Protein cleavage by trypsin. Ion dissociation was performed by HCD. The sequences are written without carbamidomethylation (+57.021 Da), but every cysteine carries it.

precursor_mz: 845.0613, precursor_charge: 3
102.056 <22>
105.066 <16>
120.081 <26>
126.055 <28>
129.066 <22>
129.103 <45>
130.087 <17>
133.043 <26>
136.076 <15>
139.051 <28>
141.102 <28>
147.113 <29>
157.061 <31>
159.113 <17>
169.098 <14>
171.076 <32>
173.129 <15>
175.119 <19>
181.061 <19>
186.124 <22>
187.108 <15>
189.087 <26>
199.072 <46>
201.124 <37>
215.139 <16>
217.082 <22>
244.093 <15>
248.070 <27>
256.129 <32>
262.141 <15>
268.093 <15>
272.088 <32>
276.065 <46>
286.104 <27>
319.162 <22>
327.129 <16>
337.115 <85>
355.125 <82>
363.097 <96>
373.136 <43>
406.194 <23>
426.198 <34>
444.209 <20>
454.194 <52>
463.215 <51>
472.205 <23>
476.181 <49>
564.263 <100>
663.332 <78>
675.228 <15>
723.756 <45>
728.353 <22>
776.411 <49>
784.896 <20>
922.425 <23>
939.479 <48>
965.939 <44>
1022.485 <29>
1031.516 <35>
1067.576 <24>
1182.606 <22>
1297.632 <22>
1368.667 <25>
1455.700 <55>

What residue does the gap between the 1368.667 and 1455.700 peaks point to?
Spacing 87.033 -> serine (S), residue mass 87.032.

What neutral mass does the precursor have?
2532.162 Da, from (m/z − 1.00728) × 3.

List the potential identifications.
1. ESSSVLSCDISADDKYIVTGSGDK: 99%

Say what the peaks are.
[(147.113, "y1"), (262.141, "y2"), (319.162, "y3"), (406.194, "y4"), (463.215, "y5"), (564.263, "y6"), (663.332, "y7"), (776.411, "y8"), (939.479, "y9"), (1067.576, "y10"), (1182.606, "y11"), (1297.632, "y12"), (1368.667, "y13"), (1455.700, "y14"), (728.353, "y14++"), (784.896, "y15++"), (922.425, "y17++"), (965.939, "y18++"), (1022.485, "y19++"), (217.082, "b2"), (129.103, "y1-H2O"), (130.087, "y1-NH3"), (199.072, "b2-H2O"), (286.104, "b3-H2O"), (373.136, "b4-H2O"), (472.205, "b5-H2O"), (102.056, "a1"), (189.087, "a2"), (159.113, "internal SV-CO"), (169.098, "internal SV-H2O"), (173.129, "internal LS-CO"), (187.108, "internal SV"), (201.124, "internal LS"), (248.070, "internal SC"), (276.065, "internal CD"), (363.097, "internal SCD"), (476.181, "internal LSCD"), (133.043, "imm C(cam)"), (136.076, "imm Y")]